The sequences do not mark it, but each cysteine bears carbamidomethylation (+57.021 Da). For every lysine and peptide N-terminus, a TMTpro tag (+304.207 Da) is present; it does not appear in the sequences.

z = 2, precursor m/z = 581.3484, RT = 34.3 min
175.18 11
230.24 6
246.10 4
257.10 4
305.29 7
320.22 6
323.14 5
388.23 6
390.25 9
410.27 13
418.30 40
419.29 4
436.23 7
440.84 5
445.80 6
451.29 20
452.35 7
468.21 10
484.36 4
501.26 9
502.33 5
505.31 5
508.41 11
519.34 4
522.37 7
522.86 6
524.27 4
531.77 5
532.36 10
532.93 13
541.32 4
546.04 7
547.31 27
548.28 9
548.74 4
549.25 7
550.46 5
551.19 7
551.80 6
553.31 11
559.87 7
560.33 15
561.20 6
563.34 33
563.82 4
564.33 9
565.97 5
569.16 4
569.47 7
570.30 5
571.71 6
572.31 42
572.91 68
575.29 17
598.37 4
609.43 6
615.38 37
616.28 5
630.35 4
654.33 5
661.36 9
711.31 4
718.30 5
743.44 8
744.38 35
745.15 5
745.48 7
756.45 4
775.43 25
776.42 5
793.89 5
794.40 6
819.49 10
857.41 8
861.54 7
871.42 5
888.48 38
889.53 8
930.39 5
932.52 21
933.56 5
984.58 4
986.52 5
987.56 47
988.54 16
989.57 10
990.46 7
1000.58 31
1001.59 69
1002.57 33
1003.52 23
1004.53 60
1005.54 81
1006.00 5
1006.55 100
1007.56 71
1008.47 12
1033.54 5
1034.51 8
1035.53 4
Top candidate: LENGGLVR
Posterior probability: 99%
Bond coverage: 7 of 7
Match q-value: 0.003
Observed mass: 1160.682 Da
Order not fixed by the main ion series: none
Assignments:
* 175.18 = y1 +R
* 501.26 = y5
* 615.38 = y6 +N
* 744.38 = y7 +E
* 418.30 = b1 +L
* 547.31 = b2 +E
* 661.36 = b3 +N
* 718.30 = b4 +G
* 775.43 = b5 +G
* 888.48 = b6 +L
* 987.56 = b7 +V
* 257.10 = y2-NH3
* 871.42 = b6-NH3
* 390.25 = a1
* 519.34 = a2
* 572.31 = parent-H2O^2+
* 419.29 = b1 iso1
* 548.28 = b2 iso1
* 616.28 = y6 iso1
* 776.42 = b5 iso1
* 889.53 = b6 iso1
* 988.54 = b7 iso1

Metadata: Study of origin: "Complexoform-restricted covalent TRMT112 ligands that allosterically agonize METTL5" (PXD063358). This one is from Homo sapiens. Conditions of this sample: strain: Ramos; material: cells; extract: streptavidin enrichment of probe-labelled proteins (protein-directed ABPP); method: TMT multiplex, MS3, Orbitrap; multiplexed conditions: DMSO or competitors FWG-1A, FWG-1B, FWG-2A, FWG-2B (50 µM, 3 h) followed by alkyne probes FWG-3A, FWG-3B, FWG-4A, FWG-4B (10 µM, 1 h); fraction: 06. Proteins were subjected to digestion with trypsin. The experiment used CID for fragmentation. Fragment m/z values are accurate only to about 0.5.